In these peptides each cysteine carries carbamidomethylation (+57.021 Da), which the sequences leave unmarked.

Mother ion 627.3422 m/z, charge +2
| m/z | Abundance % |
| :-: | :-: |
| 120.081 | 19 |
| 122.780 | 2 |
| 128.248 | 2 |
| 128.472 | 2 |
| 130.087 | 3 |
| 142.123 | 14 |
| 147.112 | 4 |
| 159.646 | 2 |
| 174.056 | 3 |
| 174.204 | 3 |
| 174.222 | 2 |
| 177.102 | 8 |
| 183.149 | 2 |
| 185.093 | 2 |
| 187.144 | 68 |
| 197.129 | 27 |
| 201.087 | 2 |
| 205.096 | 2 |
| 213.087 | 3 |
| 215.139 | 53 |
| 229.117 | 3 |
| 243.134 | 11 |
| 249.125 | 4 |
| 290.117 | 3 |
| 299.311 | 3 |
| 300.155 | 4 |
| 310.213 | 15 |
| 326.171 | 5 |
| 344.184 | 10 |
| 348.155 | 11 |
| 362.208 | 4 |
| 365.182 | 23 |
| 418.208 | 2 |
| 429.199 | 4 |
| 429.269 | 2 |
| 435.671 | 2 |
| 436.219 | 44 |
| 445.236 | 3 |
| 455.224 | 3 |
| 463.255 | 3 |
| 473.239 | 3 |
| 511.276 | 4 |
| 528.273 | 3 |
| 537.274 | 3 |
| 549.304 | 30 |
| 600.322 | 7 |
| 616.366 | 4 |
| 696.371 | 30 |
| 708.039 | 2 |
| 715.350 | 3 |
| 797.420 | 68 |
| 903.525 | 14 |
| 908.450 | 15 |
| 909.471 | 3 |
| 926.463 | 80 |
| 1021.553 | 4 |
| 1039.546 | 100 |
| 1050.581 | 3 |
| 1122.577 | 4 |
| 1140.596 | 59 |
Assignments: 147.112 -> y1 +K; 365.182 -> y2 +W(+31.99); 436.219 -> y3 +A; 549.304 -> y4 +L; 696.371 -> y5 +F; 797.420 -> y6 +T; 926.463 -> y7 +E; 1039.546 -> y8 +L; 1140.596 -> y9 +T; 215.139 -> b2 +IT; 130.087 -> y1-NH3; 348.155 -> y2-NH3; 418.208 -> y3-H2O; 908.450 -> y7-H2O; 455.224 -> y7-NH3^2+; 511.276 -> y8-H2O^2+; 1122.577 -> y9-H2O; 197.129 -> b2-H2O; 310.213 -> b3-H2O; 187.144 -> a2; 243.134 -> internal LE; 249.125 -> internal TF; 326.171 -> internal TLE-H2O; 344.184 -> internal TLE; 362.208 -> internal TFL; 120.081 -> Imm-F
Top candidate: ITLETFLAW(+31.99)K
P(correct): 90%
Error: -0.4 ppm
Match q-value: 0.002
Order not shown by the fragments: none

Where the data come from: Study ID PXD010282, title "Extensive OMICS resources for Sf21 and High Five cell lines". The study's record names Spodoptera frugiperda and Trichoplusia ni. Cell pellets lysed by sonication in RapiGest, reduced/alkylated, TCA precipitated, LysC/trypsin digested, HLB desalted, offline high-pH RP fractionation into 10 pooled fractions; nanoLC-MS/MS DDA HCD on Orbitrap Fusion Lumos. Recorded for this sample: strain: High Five; material: cells; extract: tryptic peptides, high pH reversed-phase prefractionated; method: MaxQuant Andromeda peak list, HCD FTMS. The peptides come from proteins digested with trypsin. Fragment peaks have been charge-reduced to 1+ wherever their charge could be determined.